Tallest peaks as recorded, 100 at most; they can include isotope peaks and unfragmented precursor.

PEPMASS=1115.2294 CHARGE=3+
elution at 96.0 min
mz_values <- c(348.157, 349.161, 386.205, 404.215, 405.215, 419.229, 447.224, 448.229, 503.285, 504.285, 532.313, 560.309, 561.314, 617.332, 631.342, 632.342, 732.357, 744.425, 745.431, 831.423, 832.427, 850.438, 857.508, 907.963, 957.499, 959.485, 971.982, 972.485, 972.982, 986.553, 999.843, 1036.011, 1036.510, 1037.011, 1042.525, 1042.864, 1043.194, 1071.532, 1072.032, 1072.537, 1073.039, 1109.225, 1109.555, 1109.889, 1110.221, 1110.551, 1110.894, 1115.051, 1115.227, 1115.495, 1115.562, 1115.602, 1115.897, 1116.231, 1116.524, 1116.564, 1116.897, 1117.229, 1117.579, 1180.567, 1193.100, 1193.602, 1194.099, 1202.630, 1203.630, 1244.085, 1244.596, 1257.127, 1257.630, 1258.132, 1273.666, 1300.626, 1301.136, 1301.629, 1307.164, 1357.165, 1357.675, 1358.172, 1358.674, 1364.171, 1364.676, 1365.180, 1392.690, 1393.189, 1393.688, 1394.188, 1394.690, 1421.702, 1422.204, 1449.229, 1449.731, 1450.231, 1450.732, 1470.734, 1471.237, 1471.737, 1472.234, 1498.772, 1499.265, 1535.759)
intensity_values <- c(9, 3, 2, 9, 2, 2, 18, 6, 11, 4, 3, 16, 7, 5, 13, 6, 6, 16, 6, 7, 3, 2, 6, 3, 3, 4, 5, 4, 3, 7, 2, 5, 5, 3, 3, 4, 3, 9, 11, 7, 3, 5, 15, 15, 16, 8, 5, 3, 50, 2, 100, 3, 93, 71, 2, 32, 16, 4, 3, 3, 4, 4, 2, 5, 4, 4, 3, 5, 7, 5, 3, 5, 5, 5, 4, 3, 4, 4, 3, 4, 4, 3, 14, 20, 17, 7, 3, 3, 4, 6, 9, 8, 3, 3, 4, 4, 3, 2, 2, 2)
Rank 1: AFEVIGDVQNEIDRLNEQASEEILQVEQK
ID confidence: 0.99
Mods: none | Explained intensity: 89% | Bond coverage: 19 of 28 | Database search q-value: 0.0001 | Order taken from the database: A1-F2, N10-D13, R14-L15, N16-E17, S20-E21, E27-K29
Fragment ions: 348.16 b3, 349.16 b3 M+1, 386.21 y3-H2O, 404.22 y3, 405.22 y3 M+1, 419.23 a4, 447.22 b4, 448.23 b4 M+1, 503.29 y4, 504.29 y4 M+1, 532.31 a5, 560.31 b5, 561.31 b5 M+1, 617.33 b6, 631.34 y5, 632.34 y5 M+1, 732.36 b7, 744.43 y6, 745.43 y6 M+1, 831.42 b8, 832.43 b8 M+1, 850.44 b15++, 857.51 y7, 957.50 y16++, 959.49 b9, 971.98 b17++, 972.49 b17++ M+1, 972.98 b17++ M+2, 986.55 y8, 1036.01 b18++, 1036.51 b18++ M+1, 1037.01 b18++ M+2, 1042.53 y27+++, 1042.86 y27+++ M+1, 1043.19 y27+++ M+2, 1071.53 b19++, 1072.03 b19++ M+1, 1072.54 b19++ M+2, 1073.04 b19++ M+3, 1109.23 prec-H2O+++, 1109.56 prec-NH3+++, 1109.89 prec-NH3+++ M+1, 1110.22 prec-NH3+++ M+2, 1110.55 prec-NH3+++ M+3, 1115.23 prec+++, 1115.56 prec+++ M+1, 1115.90 prec+++ M+2, 1116.23 prec+++ M+3, 1193.10 y20++, 1193.60 y20++ M+1, 1194.10 y20++ M+2, 1202.63 y10, 1203.63 y10 M+1, 1244.09 b22++, 1244.60 b22++ M+1, 1257.13 y21++, 1257.63 y21++ M+1, 1258.13 y21++ M+2, 1273.67 y11, 1300.63 b23++, 1301.14 b23++ M+1, 1301.63 b23++ M+2, 1357.17 b24++, 1357.68 b24++ M+1, 1358.17 b24++ M+2, 1358.67 b24++ M+3, 1364.17 y23++, 1364.68 y23++ M+1, 1365.18 y23++ M+2, 1392.69 y24++, 1393.19 y24++ M+1, 1393.69 y24++ M+2, 1394.19 y24++ M+3, 1449.23 y25++, 1449.73 y25++ M+1, 1450.23 y25++ M+2, 1450.73 y25++ M+3, 1470.73 b26++, 1471.24 b26++ M+1, 1471.74 b26++ M+2, 1472.23 b26++ M+3, 1498.77 y26++, 1499.27 y26++ M+1

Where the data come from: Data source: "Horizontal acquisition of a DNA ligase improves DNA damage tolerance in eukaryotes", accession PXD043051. Sample organism: Adineta vaga. Recorded for this sample: material: whole animal soluble protein extract. Proteolysis was carried out with trypsin. Measurements were performed with timsTOF Pro as the instrument.